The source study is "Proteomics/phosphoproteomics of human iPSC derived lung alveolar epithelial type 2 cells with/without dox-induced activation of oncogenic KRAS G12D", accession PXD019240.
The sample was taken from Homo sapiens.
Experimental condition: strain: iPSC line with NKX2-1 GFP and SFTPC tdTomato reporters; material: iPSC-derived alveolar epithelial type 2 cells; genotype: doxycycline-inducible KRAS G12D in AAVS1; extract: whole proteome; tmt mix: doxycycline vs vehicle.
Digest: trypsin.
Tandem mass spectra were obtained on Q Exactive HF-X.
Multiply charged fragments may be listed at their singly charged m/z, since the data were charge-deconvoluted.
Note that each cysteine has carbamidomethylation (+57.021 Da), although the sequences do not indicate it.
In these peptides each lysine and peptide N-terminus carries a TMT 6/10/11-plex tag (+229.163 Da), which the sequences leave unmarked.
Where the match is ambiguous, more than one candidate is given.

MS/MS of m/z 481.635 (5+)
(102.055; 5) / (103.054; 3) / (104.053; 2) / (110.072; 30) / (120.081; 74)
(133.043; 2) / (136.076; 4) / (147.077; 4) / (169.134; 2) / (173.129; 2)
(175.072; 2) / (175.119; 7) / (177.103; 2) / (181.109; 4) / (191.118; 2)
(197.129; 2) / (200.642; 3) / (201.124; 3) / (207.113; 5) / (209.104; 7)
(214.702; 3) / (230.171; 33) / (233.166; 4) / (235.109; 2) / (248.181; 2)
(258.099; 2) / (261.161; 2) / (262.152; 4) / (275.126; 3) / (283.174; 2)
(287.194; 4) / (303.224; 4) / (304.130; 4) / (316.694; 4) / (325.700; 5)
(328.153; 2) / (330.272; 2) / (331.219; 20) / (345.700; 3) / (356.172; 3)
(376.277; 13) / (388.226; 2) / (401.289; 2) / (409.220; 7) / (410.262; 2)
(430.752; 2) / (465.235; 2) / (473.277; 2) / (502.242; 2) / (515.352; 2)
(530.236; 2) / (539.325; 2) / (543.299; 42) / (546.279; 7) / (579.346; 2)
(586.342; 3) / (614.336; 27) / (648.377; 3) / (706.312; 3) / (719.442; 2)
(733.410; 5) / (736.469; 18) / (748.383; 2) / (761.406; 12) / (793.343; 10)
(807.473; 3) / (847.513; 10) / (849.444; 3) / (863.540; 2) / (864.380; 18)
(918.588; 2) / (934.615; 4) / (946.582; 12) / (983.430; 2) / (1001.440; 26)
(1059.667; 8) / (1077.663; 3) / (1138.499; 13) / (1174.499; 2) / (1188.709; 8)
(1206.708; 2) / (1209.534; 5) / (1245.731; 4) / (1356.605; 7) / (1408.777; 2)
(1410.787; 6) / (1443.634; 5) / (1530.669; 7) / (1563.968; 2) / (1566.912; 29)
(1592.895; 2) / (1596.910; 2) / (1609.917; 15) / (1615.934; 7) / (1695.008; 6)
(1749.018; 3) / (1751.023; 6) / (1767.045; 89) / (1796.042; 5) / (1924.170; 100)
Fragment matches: 175.12 -> y_1 +R, 262.15 -> y_2 +S, 409.22 -> y_3 +F, 546.28 -> y_4 +H, 706.31 -> y_5 +C, 793.34 -> y_6 +S, 864.38 -> y_7 +A, 1001.44 -> y_8 +H, 1138.50 -> y_9 +H, 1209.53 -> y_10 +A, 1356.61 -> y_11 +F, 1443.63 -> y_12 +S, 1530.67 -> y_13 +S, 331.22 -> b_1 +T, 543.30 -> b_3 +PD, 614.34 -> b_4 +A, 761.41 -> b_5 +F, 983.43 -> y_8-18, 410.26 -> b_2-18, 303.22 -> a_1, 586.34 -> a_4, 733.41 -> a_5, 356.17 -> int. FAH, 110.07 -> immonium H, 120.08 -> immonium F, 133.04 -> immonium C(cam), 230.17 -> cleaved tag
Call: TPDAFISSFAHHASCHFSR
How sure: 0.99
Modified residues: only the fixed ones
Calculated monoisotopic mass: 2403.1381 Da
Intensity explained: 44%
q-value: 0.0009
Protein match: Mucosa-associated lymphoid tissue lymphoma translocation protein 1 (MALT1, Q9UDY8)
Protein's organism: Homo sapiens
Neutral mass: 2403.139 Da